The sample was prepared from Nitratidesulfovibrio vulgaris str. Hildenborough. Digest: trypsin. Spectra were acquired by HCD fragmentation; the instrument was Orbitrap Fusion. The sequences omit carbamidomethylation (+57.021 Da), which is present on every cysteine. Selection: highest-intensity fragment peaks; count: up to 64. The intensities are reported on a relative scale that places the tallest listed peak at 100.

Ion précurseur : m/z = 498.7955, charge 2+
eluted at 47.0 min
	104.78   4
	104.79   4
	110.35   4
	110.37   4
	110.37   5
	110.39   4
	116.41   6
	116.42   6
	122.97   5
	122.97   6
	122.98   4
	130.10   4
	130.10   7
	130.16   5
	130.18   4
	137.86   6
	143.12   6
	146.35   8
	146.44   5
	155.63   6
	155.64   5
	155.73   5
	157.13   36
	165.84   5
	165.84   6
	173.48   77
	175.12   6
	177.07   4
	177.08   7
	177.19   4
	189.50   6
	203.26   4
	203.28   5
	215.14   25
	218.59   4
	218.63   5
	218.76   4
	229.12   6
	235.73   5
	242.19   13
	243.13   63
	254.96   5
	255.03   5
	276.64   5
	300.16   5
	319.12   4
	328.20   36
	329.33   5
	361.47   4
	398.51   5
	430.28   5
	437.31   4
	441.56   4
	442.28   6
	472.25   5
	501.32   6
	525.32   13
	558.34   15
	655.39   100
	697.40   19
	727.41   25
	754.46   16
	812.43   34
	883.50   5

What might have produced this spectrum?
IEVPGAAAIR (firm, 99%)

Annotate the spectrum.
175.12 y1, 430.28 y4, 501.32 y5, 558.34 y6, 655.39 y7, 328.20 y7^2+, 754.46 y8, 883.50 y9, 243.13 b2, 215.14 a2